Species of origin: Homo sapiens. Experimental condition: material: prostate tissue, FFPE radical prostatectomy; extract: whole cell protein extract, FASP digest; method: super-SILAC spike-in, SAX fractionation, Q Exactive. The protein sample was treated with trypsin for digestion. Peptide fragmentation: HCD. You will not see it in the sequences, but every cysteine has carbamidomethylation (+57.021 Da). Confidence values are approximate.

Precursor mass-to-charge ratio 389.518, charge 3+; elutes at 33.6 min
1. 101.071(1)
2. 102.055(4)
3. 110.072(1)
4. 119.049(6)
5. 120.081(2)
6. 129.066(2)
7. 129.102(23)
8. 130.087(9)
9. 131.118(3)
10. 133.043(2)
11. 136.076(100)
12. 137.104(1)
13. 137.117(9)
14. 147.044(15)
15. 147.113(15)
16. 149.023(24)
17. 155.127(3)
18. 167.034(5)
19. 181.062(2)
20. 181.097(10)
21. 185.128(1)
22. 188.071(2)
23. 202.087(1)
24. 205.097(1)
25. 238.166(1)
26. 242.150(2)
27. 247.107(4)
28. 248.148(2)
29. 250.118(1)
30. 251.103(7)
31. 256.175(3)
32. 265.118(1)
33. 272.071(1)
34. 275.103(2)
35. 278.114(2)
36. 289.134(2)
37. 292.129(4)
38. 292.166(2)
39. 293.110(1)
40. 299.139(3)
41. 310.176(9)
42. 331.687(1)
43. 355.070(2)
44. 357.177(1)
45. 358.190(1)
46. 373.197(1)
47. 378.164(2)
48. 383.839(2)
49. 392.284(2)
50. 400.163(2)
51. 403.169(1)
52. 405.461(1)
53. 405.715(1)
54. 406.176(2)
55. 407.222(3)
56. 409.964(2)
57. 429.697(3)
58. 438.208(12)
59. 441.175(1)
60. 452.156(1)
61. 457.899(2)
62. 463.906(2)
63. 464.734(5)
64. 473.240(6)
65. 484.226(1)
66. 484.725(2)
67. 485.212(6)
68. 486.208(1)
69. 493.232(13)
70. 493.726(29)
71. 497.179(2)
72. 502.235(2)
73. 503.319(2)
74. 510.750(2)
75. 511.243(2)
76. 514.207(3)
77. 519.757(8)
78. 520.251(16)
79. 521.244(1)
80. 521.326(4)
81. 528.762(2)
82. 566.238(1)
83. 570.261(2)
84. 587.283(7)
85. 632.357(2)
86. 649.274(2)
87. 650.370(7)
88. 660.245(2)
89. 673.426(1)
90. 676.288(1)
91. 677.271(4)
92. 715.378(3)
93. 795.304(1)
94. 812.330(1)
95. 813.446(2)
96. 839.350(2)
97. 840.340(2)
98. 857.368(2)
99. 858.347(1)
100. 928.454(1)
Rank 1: YQCKNYYK, probability 90%
Modifications: only the fixed ones
Formula: C53H75N13O15S
Share of listed intensity explained: 52%
Cleavages seen: 7 of 7
From protein: Haptoglobin (HP, P00738)
Protein's organism: Homo sapiens
Observed mass: 1165.532 Da
Fragment annotation:
101.07,imm. Q
129.10,y(1)-H2O+
130.09,y(1)-NH3+
133.04,imm. C(cam)
136.08,imm. Y
147.11,y(1)+
250.12,internal NY-CO
275.10,b(2)-NH3+
278.11,internal NY
289.13,internal CK
292.13,b(2)+
292.17,y(2)-H2O+
310.18,y(2)+
358.19,y(5)++
383.84,precursor-NH3+++
429.70,y(6)-NH3++
438.21,y(6)++
441.18,internal NYY
452.16,b(3)+
473.24,y(3)+
493.73,y(7)-NH3++
502.24,y(7)++
566.24,internal CKNY
570.26,y(4)-NH3+
587.28,y(4)+
676.29,b(5)-H2O+
677.27,b(5)-NH3+
715.38,y(5)+
839.35,b(6)-H2O+
840.34,b(6)-NH3+
857.37,b(6)+